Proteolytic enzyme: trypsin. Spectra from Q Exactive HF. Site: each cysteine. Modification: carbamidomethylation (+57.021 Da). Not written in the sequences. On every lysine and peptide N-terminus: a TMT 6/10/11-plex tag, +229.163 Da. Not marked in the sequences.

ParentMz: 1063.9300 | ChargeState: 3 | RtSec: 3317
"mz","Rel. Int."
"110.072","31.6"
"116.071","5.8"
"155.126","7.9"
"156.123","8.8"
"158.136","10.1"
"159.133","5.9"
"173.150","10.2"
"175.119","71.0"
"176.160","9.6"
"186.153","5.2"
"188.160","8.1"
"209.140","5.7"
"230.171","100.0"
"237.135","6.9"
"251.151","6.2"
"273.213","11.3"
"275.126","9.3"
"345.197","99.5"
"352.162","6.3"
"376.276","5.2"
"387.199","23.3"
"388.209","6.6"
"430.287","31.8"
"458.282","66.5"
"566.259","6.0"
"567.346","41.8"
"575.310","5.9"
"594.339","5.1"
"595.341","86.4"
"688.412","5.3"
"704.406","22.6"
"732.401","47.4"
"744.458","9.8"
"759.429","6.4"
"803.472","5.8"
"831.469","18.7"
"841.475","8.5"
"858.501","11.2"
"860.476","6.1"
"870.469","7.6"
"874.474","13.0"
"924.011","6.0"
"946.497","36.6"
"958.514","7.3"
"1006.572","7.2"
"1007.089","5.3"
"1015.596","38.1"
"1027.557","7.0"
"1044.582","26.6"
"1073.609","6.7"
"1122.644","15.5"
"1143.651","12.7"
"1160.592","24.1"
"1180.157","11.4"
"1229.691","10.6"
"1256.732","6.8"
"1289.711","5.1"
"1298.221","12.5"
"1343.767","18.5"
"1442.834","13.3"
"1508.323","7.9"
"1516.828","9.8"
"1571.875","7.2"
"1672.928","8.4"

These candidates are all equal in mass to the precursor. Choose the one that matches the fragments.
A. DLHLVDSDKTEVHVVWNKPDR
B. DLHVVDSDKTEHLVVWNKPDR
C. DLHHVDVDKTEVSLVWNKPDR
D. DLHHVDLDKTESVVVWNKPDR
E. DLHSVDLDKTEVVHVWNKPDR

(C)
The b and y ions that match come to 12 for A, 12 for B, 28 for C, 18 for D and 12 for E.

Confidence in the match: secure
Explained peaks: 110.072 [imm H]; 175.119 [y1]; 209.140 [internal HV-CO]; 230.171 [cleaved tag]; 237.135 [internal HV]; 251.151 [internal LH]; 275.126 [internal HH]; 345.197 [b1]; 352.162 [internal HVD]; 387.199 [y3]; 388.209 [internal LHH]; 430.287 [a2]; 458.282 [b2]; 567.346 [a3]; 595.341 [b3]; 704.406 [a4]; 732.401 [b4]; 744.458 [y4]; 759.429 [b9^2]; 803.472 [a5]; 831.469 [b5]; 841.475 [y5-NH3]; 858.501 [y5]; 874.474 [b11^2]; 924.011 [b12^2]; 946.497 [b6]; 958.514 [b13-H2O^2]; 1007.089 [y13-NH3^2]; 1015.596 [y13^2]; 1027.557 [b7-H2O]; 1044.582 [y6]; 1073.609 [b15^2]; 1122.644 [y15^2]; 1143.651 [y7]; 1160.592 [b8]; 1180.157 [y16^2]; 1229.691 [y17^2]; 1256.732 [y8]; 1289.711 [y18-NH3^2]; 1298.221 [y18^2]; 1343.767 [y9]; 1442.834 [y10]; 1508.323 [b20^2]; 1571.875 [y11]; 1672.928 [y12]